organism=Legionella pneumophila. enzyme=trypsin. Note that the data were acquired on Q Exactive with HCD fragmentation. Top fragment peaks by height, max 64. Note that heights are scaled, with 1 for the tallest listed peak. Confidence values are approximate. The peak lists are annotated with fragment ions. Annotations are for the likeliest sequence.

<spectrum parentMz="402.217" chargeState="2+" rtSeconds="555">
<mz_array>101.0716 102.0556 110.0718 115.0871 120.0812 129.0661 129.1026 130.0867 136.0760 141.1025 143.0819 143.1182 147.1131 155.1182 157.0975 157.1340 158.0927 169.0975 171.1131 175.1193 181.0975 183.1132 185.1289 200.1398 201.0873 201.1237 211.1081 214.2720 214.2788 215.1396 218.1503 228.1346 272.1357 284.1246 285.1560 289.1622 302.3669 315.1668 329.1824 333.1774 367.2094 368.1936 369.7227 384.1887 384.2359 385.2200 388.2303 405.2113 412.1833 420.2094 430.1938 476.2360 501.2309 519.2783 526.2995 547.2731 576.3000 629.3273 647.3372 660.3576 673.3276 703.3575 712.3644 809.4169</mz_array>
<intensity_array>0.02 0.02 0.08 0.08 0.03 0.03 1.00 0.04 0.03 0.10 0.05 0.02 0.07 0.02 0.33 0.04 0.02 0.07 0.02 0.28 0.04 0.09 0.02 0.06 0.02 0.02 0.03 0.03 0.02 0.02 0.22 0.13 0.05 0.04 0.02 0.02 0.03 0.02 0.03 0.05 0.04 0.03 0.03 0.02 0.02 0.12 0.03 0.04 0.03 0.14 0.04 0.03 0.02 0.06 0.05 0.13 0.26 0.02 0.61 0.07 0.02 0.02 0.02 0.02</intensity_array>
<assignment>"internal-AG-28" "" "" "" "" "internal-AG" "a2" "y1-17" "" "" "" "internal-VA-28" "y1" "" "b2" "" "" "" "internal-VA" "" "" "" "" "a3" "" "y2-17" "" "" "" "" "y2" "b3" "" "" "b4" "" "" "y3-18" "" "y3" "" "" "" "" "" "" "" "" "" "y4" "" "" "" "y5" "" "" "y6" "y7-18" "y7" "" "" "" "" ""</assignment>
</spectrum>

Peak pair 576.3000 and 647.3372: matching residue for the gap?
The step is 71.0372; alanine (A) has residue mass 71.0371 and matches it.

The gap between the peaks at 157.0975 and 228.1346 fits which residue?
The spacing comes out at 71.0371. That corresponds to alanine (A), residue mass 71.0371.

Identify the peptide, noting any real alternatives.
{"GVAGVSDAK": 0.99}